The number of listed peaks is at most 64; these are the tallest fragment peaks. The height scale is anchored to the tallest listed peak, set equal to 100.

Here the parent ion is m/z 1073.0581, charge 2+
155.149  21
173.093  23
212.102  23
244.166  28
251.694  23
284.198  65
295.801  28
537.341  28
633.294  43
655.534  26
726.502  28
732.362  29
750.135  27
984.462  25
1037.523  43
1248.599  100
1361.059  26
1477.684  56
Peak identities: 244.166 = y2; 1037.523 = y8; 1477.684 = y12; 284.198 = b3; 537.341 = b6-H2O; 212.102 = int. PN
Match: GLLLSAINDPNPC(cam)LFFEPK
Confidence in the match: high
Mods: carbamidomethylation on C13
Formula: C99H153N23O28S
Theoretical neutral mass: 2144.0976 Da
Mass error: +1.9 ppm
Bond coverage: 4 of 18
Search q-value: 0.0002
Precursor neutral mass: 2144.102 Da

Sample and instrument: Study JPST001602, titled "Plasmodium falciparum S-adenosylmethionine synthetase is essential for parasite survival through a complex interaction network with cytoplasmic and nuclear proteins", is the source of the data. The digest was prepared with trypsin. Dissociation method: HCD.